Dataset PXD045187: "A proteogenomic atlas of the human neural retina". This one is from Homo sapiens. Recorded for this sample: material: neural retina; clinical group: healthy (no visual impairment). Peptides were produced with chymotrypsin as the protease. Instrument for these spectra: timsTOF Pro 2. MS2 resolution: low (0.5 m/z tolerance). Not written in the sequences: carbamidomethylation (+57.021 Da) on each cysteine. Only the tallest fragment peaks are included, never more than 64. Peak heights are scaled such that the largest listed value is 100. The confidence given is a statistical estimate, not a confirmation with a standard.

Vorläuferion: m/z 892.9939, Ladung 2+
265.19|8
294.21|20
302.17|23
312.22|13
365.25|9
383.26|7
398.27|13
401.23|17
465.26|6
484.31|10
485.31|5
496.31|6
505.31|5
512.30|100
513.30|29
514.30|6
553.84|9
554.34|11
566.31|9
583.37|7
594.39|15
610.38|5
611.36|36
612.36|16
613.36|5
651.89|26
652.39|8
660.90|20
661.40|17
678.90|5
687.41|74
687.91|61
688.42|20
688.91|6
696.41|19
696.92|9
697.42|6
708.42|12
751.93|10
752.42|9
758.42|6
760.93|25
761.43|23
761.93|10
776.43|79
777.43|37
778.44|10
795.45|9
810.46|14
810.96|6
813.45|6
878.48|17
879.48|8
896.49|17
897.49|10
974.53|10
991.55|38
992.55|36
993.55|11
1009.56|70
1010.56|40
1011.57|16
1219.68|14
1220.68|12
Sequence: VIANPVNSTIPITAEVF (99%)
Modifications: none | Theoretical neutral mass: 1783.9720 Da | Mass error: +0.7 ppm | Intensity explained: 35% | Bonds covered: 9 of 16 | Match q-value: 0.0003 | Protein match: Malate dehydrogenase, mitochondrial (MDH2, P40926) | Protein's organism: Homo sapiens | Observed mass: 1783.973 Da | Termini: one end was not made by the enzyme
Labelled peaks: 265.19 [y2+], 398.27 [b4+], 465.26 [y4+], 566.31 [y5+], 594.39 [b6+], 661.40 [y6-H2O+], 708.42 [b7+], 758.42 [y7-H2O+], 776.43 [y7+], 777.43 [y7+ isotope], 795.45 [b8+], 878.48 [b9-H2O+], 896.49 [b9+], 897.49 [b9+ isotope], 991.55 [b10-H2O+], 1009.56 [b10+], 1010.56 [b10+ isotope], 1219.68 [b12+], 1220.68 [b12+ isotope]